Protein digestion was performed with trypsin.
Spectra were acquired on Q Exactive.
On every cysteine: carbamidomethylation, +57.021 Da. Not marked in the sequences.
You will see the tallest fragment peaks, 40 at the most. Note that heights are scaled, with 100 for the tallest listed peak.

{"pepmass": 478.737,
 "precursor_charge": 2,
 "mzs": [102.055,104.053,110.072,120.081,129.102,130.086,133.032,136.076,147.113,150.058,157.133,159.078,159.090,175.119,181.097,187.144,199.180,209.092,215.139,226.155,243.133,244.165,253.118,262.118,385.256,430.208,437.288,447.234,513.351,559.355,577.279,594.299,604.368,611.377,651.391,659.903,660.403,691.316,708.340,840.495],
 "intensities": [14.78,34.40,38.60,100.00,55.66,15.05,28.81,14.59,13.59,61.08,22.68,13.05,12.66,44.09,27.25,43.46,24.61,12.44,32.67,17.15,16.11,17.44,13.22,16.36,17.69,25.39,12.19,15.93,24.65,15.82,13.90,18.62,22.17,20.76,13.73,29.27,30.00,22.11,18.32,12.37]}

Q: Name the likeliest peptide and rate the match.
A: KGFNFNVM
Assignment confidence: 98%

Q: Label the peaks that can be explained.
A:
ion	m/z
imm M	104.053
imm F	120.081
y1	150.058
b4-NH3	430.208
b4	447.234
b5-NH3	577.279
b5	594.299
b6-NH3	691.316
b6	708.340

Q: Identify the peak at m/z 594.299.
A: The peak at m/z 594.299 is b5: the first 5 residues (KGFNF), charge 1+.

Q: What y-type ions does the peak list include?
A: y1.

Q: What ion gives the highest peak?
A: At m/z 120.081: imm F, corresponding to the immonium ion of phenylalanine.

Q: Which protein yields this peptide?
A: Cell division control protein 3 (NCU08297, V5IMG4), residues 81 to 88.